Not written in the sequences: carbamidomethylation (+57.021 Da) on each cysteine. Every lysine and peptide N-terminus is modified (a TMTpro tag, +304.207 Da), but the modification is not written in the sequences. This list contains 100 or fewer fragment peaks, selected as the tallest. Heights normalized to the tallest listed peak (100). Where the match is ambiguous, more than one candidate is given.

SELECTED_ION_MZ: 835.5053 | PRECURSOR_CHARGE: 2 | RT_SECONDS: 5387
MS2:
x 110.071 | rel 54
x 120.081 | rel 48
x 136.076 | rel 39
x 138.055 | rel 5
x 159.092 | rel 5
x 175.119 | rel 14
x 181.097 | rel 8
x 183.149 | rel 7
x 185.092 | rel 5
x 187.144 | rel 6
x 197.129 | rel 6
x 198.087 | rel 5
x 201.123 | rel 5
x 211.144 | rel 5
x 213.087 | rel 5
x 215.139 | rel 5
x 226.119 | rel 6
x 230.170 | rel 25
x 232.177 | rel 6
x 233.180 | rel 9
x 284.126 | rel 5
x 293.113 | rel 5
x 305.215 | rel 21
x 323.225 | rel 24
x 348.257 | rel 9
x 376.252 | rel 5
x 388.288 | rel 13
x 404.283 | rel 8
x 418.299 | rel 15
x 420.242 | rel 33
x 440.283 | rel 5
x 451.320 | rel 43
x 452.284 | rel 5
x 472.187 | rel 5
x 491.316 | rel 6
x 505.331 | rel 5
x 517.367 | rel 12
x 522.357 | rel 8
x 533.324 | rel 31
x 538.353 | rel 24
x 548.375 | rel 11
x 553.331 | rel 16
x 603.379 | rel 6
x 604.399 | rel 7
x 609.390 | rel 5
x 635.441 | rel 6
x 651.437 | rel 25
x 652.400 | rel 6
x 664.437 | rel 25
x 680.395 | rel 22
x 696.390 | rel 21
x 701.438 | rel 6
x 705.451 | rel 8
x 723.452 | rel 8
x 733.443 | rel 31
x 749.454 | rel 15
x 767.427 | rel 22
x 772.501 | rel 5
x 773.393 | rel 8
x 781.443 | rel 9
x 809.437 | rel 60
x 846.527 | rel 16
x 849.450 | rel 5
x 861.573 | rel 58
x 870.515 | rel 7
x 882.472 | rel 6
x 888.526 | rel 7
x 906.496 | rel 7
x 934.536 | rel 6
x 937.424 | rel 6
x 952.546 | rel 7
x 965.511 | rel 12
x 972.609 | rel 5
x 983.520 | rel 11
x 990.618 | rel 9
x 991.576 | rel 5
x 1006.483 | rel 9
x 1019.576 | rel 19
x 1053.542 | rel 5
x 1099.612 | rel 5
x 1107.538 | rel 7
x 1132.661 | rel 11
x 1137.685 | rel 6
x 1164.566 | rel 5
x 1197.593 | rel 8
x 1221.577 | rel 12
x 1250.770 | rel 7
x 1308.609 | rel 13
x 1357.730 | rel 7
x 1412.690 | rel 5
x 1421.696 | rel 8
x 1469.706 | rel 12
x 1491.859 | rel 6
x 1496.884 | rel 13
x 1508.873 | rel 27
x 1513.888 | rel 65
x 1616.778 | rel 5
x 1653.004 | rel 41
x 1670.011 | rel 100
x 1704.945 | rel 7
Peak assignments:
1670.011	precursor
809.437	b4
861.573	y5
120.081	immonium F
451.320	y1
420.242	b1
533.324	b2
651.437	y3
538.353	y2
680.395	b3
305.215	tag ion
1019.576	b6
1132.661	b7
990.618	y6
781.443	a4
1250.770	y8
906.496	b5
1137.685	y7
652.400	a3
505.331	a2
991.576	a6
972.609	y6-H2O
Assignment: DLFEPILSK
Probability correct: 0.99
Elemental formula: C66[13C]14H130N12[15N]4O21
Precursor mass error: +0.8 ppm
Intensity explained: 38%
Bonds covered: 8 of 8
Observed mass: 1668.996 Da
Residues the ladder does not order: none

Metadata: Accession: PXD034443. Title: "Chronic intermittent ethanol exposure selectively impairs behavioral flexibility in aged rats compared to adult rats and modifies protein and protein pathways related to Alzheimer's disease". Biological source: Rattus norvegicus. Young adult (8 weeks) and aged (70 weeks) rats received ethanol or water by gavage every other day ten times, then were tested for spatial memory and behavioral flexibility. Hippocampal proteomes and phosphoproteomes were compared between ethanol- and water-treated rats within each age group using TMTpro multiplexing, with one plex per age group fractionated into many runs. Sample conditions: material: hippocampus; time: young adult (8 weeks old at start); tmt mix: ethanol gavage and water gavage rats; fraction: 10. Digest: trypsin. MS instrument: Q Exactive HF.